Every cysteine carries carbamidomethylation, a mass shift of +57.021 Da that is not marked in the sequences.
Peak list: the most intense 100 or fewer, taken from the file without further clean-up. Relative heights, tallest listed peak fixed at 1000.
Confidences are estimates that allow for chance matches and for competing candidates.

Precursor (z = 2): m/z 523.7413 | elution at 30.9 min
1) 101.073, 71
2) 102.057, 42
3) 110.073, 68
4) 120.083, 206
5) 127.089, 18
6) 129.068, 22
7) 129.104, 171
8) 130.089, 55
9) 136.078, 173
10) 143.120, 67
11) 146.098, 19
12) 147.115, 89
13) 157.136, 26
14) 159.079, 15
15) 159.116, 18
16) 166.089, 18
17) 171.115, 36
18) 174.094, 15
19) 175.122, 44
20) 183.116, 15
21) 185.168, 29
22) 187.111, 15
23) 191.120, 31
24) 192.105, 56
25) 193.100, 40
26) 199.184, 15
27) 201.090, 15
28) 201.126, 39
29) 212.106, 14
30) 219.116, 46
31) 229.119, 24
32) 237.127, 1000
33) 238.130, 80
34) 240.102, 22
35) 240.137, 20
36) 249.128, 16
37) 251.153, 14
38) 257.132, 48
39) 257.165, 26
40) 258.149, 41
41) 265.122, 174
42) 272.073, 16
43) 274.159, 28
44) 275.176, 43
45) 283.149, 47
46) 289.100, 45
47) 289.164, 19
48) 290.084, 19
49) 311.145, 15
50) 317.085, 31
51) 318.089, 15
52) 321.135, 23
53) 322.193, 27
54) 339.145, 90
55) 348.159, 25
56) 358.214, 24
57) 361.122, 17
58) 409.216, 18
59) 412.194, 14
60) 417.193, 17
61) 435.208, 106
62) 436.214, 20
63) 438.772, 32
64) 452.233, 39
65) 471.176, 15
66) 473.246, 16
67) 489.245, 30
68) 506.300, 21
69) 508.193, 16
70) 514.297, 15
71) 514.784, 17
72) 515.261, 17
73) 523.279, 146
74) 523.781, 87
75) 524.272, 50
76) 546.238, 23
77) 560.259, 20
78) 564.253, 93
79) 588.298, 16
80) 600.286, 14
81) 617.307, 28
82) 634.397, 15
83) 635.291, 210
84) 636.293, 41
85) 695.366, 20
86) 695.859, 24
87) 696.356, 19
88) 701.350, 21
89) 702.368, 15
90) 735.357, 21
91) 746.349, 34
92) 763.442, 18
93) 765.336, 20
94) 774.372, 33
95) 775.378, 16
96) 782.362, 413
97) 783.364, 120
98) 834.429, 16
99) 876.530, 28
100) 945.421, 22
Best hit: TYFAECQK
How sure: confident
Also possible: nothing close
PTMs: only the fixed ones
Calculated mass: 1045.4539 Da
Precursor error: +13.5 ppm
Share of listed intensity explained: 65%
Bonds covered: 7 of 7
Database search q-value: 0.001
Precursor neutral mass: 1045.468 Da
Labelled peaks: 237.13 is a2 | 782.36 is y6 | 635.29 is y5 | 120.08 is Imm-F | 265.12 is b2 | 136.08 is Imm-Y | 129.10 is y1-H2O | 783.36 is y6 isotope | 435.21 is y3 | 564.25 is y4 | 147.12 is y1 | 238.13 is a2 isotope | 101.07 is Imm-Q | 130.09 is y1-NH3 | 283.15 is internal YF-CO | 219.12 is internal FA | 289.10 is internal CQ | 275.18 is y2 | 102.06 is Imm-E | 636.29 is y5 isotope | 258.15 is y2-NH3 | 191.12 is internal FA-CO | 257.17 is y2-H2O | 348.16 is internal FAE | 546.24 is y4-H2O | 945.42 is y7 | 436.21 is y3 isotope | 765.34 is y6-NH3 | 290.08 is internal EC | 361.12 is internal AEC | 508.19 is internal FAEC | 272.07 is internal EC-H2O | 201.09 is internal AE | 311.15 is internal YF | 412.19 is b3

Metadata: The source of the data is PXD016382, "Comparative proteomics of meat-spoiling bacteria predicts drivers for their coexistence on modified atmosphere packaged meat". Experimental condition: material: bacterial cells; medium: meat simulation medium; time: exponential growth phase. The protease here was trypsin. Acquired on Q Exactive HF-X with HCD.